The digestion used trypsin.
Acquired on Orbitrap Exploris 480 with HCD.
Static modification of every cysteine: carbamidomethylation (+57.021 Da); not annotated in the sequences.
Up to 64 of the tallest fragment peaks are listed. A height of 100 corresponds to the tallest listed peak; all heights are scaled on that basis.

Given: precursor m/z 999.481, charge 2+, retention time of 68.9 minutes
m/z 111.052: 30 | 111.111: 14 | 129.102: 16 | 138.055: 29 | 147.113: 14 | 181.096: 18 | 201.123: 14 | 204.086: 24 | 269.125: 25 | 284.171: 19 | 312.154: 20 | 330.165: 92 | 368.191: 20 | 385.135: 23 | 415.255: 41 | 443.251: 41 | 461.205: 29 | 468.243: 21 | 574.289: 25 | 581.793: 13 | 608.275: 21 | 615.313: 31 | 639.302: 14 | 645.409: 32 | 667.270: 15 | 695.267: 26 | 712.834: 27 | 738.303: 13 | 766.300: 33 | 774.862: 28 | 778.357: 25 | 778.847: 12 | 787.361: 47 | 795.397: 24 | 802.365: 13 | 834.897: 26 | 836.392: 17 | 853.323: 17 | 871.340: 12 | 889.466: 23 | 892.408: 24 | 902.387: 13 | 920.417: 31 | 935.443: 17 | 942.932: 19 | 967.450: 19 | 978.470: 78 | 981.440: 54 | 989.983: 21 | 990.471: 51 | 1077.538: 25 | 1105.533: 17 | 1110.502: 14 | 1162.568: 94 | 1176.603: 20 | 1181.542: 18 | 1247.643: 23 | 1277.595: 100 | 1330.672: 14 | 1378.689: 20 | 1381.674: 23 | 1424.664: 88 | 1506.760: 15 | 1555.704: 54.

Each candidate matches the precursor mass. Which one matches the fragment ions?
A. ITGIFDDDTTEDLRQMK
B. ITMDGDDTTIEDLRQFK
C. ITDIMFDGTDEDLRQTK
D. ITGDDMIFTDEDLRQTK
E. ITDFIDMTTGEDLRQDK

It's C: ITDIMFDGTDEDLRQTK. Series b and y, matched ions: 3 for A, 4 for B, 18 for C, 6 for D and 8 for E.

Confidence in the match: 99%
Peak assignments: 1277.595: y_11, 1162.568: y_10, 330.165: b_3, 1424.664: y_12, 1555.704: y_13, 990.471: parent-H2O 2+, 443.251: b_4, 415.255: a_4, 645.409: y_5, 461.205: TDIM internal, 712.834: y_12 2+, 834.897: y_14 2+, 574.289: b_5, 778.357: y_13 2+, 892.408: y_15 2+, 889.466: y_7, 312.154: b_3-H2O, 942.932: y_16 2+, 836.392: b_7, 129.102: y_1-H2O, 147.113: y_1, 639.302: y_11 2+, 581.793: y_10 2+